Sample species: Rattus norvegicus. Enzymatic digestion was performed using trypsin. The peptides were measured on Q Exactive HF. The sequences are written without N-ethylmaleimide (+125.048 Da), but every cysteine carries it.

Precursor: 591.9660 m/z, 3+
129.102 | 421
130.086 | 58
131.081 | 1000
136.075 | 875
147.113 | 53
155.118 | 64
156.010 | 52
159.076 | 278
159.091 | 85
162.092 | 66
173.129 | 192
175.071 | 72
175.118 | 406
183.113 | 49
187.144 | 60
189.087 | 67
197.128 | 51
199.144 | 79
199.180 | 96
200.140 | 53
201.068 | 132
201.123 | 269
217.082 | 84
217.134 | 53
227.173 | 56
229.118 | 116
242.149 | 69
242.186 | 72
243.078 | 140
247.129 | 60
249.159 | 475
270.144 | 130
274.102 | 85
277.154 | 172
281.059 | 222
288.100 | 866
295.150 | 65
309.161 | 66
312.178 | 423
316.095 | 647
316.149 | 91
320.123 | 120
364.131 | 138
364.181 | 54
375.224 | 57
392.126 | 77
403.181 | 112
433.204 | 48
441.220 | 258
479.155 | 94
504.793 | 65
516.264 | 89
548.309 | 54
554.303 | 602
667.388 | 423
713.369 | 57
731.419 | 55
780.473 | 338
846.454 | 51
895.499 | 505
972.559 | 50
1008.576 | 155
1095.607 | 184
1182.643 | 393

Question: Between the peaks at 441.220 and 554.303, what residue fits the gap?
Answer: The two peaks differ by 113.083; this matches leucine or isoleucine (L/I), residue mass 113.084.

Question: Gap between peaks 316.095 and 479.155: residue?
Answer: The interval measures 163.060 and matches tyrosine (Y), residue mass 163.063.

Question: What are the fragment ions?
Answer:
mz,ion
136.08,immonium Y
173.13,internal LS-CO
175.07,internal SS
175.12,y1
183.11,internal LS-H2O
199.18,internal LL-CO
201.12,internal LS
227.17,internal LL
229.12,internal LD
249.16,internal YL-CO
277.15,internal YL
288.10,a2
295.15,y2-NH3
312.18,y2
316.10,b2
316.15,internal SLD
364.13,internal CY-CO
392.13,internal CY
403.18,internal SSLD
441.22,y3
479.16,b3
504.79,y8++
548.31,y9++
554.30,y4
667.39,y5
780.47,y6
895.50,y7
1008.58,y8
1095.61,y9
1182.64,y10

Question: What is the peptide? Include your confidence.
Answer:
* SCYLSSLDLLLEHR, 99%

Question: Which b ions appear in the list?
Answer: b2 and b3.

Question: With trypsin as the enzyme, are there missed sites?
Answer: Count: 0.

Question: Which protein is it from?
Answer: ADP-ribose glycohydrolase MACROD1 (Macrod1, Q8K4G6), residues 178 to 191; number of other genes with the same peptide: 1.